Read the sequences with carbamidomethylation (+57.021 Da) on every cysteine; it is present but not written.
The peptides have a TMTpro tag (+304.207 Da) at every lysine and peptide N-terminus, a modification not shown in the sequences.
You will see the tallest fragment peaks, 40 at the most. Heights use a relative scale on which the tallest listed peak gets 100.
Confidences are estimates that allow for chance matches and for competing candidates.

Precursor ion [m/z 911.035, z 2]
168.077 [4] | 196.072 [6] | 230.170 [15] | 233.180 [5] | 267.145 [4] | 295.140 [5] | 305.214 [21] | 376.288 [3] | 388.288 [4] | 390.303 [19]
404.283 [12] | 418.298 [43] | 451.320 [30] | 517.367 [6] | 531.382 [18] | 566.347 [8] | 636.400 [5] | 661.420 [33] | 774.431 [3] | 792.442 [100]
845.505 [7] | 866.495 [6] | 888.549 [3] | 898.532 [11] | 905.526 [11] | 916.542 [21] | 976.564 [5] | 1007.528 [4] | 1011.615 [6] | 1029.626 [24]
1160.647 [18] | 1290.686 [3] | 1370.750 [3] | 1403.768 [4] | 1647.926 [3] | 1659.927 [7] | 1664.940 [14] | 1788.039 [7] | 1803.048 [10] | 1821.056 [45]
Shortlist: unassigned
Observed mass: 1820.055 Da

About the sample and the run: The sample comes from Python bivittatus. The sample: material: heart ventricle tissue; mixed: pooled feeding timepoints (TMT multiplex). Protein cleavage by trypsin. Source instrument: Q Exactive HF-X. Fragment m/z values are singly charged equivalents where a charge could be assigned, and as recorded otherwise.